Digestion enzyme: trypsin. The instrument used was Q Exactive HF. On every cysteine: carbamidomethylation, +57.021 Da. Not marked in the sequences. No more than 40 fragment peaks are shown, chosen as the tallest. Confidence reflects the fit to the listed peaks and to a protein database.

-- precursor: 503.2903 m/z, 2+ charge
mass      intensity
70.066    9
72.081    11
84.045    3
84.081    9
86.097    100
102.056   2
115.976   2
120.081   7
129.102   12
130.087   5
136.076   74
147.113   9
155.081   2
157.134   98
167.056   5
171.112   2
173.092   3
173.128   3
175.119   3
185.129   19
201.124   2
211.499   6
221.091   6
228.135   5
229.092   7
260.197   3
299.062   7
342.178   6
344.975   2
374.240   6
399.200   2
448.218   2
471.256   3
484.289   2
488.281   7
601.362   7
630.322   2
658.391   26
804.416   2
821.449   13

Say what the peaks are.
84.081,Imm-K-NH3
86.097,Imm-L/I
129.102,y1-H2O+
130.087,y1-NH3+
136.076,Imm-Y
147.113,y1+
157.134,a2+
171.112,int(GL)
185.129,b2+
221.091,int(YG)
228.135,int(LN)
229.092,int(NN)
260.197,y2+
342.178,int(LNN)
374.240,y3+
399.200,int(GLNN)
448.218,int(YGLN)
471.256,y4-NH3+
488.281,y4+
601.362,y5+
658.391,y6+
804.416,y7-NH3+
821.449,y7+

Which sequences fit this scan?
AIYGLNNLK
Conf.: 99%

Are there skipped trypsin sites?
There are none.

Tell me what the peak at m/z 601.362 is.
You are looking at y5+ at m/z 601.362, which corresponds to the last 5 residues (LNNLK), charge 1+.